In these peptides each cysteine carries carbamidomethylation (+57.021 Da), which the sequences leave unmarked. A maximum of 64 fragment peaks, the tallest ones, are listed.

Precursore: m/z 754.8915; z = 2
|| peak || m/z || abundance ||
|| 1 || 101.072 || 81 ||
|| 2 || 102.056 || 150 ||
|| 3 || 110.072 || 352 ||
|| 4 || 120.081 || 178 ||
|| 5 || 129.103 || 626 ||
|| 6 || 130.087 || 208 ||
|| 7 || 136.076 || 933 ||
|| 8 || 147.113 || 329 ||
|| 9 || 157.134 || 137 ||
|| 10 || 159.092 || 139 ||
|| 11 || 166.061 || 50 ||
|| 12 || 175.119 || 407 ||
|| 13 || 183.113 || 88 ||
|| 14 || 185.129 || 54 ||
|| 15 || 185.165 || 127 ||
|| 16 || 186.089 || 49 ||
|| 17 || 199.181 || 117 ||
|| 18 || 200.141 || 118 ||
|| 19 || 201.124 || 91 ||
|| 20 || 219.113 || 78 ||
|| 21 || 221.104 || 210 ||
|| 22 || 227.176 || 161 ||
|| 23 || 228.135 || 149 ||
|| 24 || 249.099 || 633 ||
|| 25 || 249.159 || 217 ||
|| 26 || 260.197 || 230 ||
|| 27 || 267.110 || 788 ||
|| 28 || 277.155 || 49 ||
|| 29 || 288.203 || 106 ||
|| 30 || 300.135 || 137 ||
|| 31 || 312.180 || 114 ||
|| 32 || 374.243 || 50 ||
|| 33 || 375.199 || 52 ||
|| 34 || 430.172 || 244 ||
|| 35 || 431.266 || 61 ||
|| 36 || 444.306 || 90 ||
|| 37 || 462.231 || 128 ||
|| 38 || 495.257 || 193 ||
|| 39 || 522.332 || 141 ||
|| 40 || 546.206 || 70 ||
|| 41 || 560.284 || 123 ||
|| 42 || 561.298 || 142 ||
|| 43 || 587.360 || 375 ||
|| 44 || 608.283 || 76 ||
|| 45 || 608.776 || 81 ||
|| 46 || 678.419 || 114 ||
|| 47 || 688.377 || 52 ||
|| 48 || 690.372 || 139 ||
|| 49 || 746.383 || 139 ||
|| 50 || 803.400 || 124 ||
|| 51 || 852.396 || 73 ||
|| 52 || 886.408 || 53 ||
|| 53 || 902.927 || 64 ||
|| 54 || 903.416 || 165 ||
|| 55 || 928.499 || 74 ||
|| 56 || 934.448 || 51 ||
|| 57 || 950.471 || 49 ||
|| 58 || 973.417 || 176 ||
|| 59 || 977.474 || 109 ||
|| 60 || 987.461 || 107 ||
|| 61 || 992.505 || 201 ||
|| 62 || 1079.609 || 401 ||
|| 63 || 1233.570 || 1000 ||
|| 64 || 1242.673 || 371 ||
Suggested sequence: EHYSNSIGVYVLK [very high, 99%]
PTMs: none
Monoisotopic mass: 1507.7671 Da
Precursor error: +0.9 ppm
Intensity explained: 49%
Cleavages seen: 7 of 12
Protein match: Uncharacterized protein (Tb10.6k15.3930, Q38AS3)
Location: 43-55
Protein's organism: Trypanosoma brucei
Measured neutral mass: 1507.768 Da
Peak annotations: a1 102.056, Imm-H 110.072, y1-H2O 129.103, y1-NH3 130.087, Imm-Y 136.076, y1 147.113, SI-H2O internal 183.113, SI internal 201.124, b2-H2O 249.099, y2 260.197, b2 267.110, b3 430.172, y4 522.332, y6 678.419, y12²⁺ 690.372, parent-NH3²⁺ 746.383, b9 987.461, y10 1079.609, y11 1242.673

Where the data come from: Species: Trypanosoma brucei. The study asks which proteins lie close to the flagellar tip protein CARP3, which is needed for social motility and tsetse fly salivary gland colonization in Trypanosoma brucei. The sample: material: cells; time: bloodstream form. Proteins were cut into peptides with trypsin. For these measurements the instrument was Q Exactive. These are deconvoluted peaks, so an ion of higher charge, the precursor included, can appear at its 1+ m/z.